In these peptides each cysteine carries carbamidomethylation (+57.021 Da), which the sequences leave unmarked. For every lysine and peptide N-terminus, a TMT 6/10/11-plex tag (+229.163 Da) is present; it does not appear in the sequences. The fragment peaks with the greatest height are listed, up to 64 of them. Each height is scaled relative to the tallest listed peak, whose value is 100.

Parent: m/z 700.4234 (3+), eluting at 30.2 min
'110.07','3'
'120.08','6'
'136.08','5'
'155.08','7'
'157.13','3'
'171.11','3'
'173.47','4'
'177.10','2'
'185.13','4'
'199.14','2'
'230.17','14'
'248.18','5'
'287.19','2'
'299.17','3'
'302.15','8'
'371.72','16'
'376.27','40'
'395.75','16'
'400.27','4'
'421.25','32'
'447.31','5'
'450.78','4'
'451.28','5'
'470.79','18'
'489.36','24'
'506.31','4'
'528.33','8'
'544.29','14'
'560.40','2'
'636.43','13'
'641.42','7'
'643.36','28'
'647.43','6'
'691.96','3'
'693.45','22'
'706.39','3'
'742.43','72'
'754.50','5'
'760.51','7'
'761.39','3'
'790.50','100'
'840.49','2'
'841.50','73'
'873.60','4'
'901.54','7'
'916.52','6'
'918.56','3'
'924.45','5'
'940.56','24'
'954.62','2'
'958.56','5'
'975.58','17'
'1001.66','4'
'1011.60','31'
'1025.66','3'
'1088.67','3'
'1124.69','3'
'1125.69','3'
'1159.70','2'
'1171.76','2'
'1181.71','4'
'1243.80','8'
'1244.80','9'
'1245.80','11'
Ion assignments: {"120.08": "immonium F", "155.08": "internal-PG", "157.13": "internal-AI-CO", "171.11": "internal-VA", "185.13": "internal-AI", "199.14": "internal-VV", "230.17": "whole tag", "299.17": "internal-IGQ", "302.15": "internal-PGF", "376.27": "y1", "395.75": "y5++", "489.36": "y2", "544.29": "b3", "636.43": "y3", "643.36": "b4", "693.45": "y4", "742.43": "b5", "790.50": "y5", "841.50": "b6", "901.54": "y6-NH3", "918.56": "y6", "940.56": "b7", "958.56": "y7-NH3", "975.58": "y7", "1011.60": "b8", "1088.67": "y8", "1124.69": "b9", "1125.69": "b9 iso1", "1159.70": "y9", "1181.71": "b10"}
Sequence: QADVVVVAIGQPGFIK (0.99)
Modified residues: only the fixed ones
Calculated mass: 2098.2556 Da
Mass error: -3.4 ppm
Matched intensity: 73%
Backbone bonds with an ion: 13 of 15
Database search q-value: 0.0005
Protein's organism: Chaetomium thermophilum
Likely also present: GLQILSLAK, 2+, precursor 700.96. Ions: b2 400.27, y2 447.31, b3 528.33, y3 560.40, b4 641.42, y4 647.43, b5 754.50, y5 760.51, y6 873.60, b7 954.62, y7 1001.66, b8 1025.66

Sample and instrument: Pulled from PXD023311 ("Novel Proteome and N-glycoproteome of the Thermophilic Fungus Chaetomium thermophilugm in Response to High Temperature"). The sample is from Thermochaetoides thermophila. Digestion enzyme: trypsin. The fragmentation method was HCD, and the measurements were made on Q Exactive Plus.